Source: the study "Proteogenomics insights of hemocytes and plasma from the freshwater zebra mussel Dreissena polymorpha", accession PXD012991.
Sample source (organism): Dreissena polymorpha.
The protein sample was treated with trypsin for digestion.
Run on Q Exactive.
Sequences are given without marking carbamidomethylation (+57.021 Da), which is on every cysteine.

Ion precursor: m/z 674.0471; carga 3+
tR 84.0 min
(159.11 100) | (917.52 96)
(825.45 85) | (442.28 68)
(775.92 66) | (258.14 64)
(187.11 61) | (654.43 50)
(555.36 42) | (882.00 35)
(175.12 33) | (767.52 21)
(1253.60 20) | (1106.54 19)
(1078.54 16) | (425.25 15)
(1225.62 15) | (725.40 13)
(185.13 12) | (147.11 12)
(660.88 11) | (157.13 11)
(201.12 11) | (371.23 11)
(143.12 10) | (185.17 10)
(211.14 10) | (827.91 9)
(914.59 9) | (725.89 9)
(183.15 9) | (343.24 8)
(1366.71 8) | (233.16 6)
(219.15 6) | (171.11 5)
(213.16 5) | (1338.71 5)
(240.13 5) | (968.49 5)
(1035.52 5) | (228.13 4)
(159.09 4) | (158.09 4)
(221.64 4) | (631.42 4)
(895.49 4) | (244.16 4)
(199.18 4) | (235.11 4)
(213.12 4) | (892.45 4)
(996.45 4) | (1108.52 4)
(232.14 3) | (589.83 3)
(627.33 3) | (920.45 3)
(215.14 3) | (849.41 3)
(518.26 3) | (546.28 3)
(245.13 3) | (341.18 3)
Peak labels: none
Assignment: no peptide assigned
Observed mass: 2019.119 Da